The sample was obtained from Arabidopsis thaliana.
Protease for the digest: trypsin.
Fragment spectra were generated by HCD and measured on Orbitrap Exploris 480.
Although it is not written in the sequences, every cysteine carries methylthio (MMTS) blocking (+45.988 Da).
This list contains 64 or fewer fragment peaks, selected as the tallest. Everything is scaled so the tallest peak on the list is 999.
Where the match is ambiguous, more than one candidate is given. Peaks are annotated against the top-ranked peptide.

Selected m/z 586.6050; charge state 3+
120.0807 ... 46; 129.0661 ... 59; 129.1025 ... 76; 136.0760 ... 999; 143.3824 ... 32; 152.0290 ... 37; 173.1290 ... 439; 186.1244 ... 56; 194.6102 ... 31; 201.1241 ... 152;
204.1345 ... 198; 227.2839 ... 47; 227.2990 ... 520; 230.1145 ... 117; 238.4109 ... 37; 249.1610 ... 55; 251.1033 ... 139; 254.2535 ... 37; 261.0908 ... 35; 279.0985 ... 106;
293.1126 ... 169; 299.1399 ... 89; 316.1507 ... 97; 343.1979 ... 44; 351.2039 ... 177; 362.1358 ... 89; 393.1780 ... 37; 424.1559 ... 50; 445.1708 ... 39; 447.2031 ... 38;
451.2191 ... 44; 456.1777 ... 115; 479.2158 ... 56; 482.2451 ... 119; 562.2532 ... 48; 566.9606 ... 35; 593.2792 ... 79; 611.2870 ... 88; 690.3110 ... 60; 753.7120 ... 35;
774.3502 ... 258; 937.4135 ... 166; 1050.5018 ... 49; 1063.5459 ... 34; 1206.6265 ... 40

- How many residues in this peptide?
  The peptide has 14 residues.

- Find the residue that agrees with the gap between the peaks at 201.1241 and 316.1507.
  The step is 115.0266; aspartate (D) has residue mass 115.0269 and matches it.

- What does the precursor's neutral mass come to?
  M = (m/z − 1.00728) × 3 = 1756.793 Da.

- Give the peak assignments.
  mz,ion
204.1345,y2
351.2039,y3
482.2451,y4
611.2870,y5
774.3502,y6
937.4135,y7
1050.5018,y8
201.1241,b2
316.1507,b3
479.2158,b4
129.1025,y1-H2O
186.1244,y2-H2O
593.2792,y5-H2O
562.2532,b5-H2O
690.3110,b6-H2O
173.1290,a2
451.2191,a4
230.1145,TQ internal
251.1033,DY-CO internal
261.0908,EM internal
279.0985,DY internal
293.1126,YE internal
343.1979,TQL internal
393.1780,YTQ internal
424.1559,YEM internal
456.1777,YYE internal
120.0807,imm F
136.0760,imm Y

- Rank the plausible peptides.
  1) TVDYTQLYYEMFGK | confident

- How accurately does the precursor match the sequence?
  The calculated m/z comes out at 586.6079, for an error of -4.9 ppm.